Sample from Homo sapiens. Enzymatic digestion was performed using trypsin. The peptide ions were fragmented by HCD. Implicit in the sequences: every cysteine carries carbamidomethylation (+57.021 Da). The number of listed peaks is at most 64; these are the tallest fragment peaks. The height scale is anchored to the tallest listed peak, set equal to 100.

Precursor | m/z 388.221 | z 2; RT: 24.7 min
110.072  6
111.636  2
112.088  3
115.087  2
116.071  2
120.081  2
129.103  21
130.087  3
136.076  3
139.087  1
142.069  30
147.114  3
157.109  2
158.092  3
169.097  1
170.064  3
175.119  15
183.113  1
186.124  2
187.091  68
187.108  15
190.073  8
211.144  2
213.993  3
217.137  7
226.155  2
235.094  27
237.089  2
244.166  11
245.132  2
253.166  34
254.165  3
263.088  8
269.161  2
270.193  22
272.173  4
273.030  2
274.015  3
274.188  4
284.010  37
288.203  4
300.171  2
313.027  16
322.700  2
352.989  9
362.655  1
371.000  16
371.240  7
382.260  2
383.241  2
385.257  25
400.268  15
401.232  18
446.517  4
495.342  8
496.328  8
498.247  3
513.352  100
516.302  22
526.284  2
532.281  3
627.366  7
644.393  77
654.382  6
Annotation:
mz,ion
147.11,y1 +K
244.17,y2 +P
400.27,y3 +R
513.35,y4 +I
644.39,y5 +M
322.70,y5(2+)
263.09,b2 +MM
532.28,b4 +IR
129.10,y1-H2O
130.09,y1-NH3
226.16,y2-H2O
382.26,y3-H2O
383.24,y3-NH3
495.34,y4-H2O
496.33,y4-NH3
627.37,y5-NH3
235.09,a2
401.23,internal MIR
112.09,imm. R-NH3
Peptide: MMIRPK (confidence 99%)
Formula: C33H62N10O7S2
Matched intensity: 44%
Bonds covered: 5 of 5
Source protein: Fibroleukin (FGL2, Q14314)
Measured neutral mass: 774.427 Da